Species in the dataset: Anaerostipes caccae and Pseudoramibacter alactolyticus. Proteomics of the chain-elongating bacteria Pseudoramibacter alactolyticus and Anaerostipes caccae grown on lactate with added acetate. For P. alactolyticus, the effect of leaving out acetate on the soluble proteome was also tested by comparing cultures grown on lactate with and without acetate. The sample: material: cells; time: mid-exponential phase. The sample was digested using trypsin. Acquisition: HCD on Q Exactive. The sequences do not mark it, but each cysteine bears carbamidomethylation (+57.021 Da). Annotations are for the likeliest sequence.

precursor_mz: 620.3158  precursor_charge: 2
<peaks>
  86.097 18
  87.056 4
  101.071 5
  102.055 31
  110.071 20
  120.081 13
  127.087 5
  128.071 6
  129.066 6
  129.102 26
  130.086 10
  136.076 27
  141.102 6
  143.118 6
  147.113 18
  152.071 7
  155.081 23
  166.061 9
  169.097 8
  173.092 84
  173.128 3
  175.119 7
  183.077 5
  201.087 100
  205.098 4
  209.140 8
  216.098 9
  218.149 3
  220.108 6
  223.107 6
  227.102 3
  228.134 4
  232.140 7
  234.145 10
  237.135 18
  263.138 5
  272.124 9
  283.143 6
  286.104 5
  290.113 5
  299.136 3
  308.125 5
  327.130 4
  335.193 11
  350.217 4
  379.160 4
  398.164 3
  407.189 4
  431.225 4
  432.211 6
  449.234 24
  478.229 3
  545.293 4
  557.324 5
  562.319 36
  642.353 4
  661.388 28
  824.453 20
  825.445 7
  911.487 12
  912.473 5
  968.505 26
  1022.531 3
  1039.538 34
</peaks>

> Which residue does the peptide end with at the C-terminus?
Lysine (K)

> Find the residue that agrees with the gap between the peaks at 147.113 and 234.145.
With a residue mass of 87.032, serine (S) matches the gap of 87.032.

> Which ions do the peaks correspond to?
201.087 b2; 173.092 a2; 562.319 y5; 1039.538 y10; 102.055 E immonium; 661.388 y6; 136.076 Y immonium; 129.102 y1-H2O; 968.505 y9; 449.234 y4; 824.453 y7; 147.113 y1; 86.097 L/I immonium; 911.487 y8; 335.193 y3; 234.145 y2; 130.086 y1-NH3; 272.124 b3; 216.098 int. NT; 432.211 y4-NH3; 129.066 int. AG; 101.071 int. AG-CO; 290.113 int. GSY-H2O; 308.125 int. GSY; 183.077 b2-H2O; 263.138 int. YV; 228.134 int. LN; 87.056 N immonium; 545.293 y5-NH3; 379.160 int. AGSY; 431.225 y4-H2O; 398.164 b5-H2O

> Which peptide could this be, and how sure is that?
AEAGSYVLNTSK (confidence 99%)

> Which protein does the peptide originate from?
Elongation factor G (fusA, E6MHN5, Pseudoramibacter alactolyticus), residues 334 to 345.

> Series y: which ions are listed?
y1, y2, y3, y4, y5, y6, y7, y8, y9 and y10.

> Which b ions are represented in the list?
b2 and b3.

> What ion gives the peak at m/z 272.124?
The peak at m/z 272.124 comes from b3, that is, the first 3 residues (AEA), charge 1+.